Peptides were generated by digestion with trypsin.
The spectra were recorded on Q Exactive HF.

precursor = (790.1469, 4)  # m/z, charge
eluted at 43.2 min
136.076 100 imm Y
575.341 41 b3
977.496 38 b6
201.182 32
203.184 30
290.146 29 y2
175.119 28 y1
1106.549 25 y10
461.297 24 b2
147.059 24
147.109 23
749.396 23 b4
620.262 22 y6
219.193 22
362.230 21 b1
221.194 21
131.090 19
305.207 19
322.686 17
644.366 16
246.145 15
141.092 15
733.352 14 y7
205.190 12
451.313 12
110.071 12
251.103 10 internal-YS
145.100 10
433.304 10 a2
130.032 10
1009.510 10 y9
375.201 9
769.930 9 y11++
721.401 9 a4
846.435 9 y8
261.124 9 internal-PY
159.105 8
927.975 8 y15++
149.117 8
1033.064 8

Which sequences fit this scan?
1. [+304.2054]-GVNC[+71.0371]IDYYSGGDK[+304.2054]PYLISGADDR, probable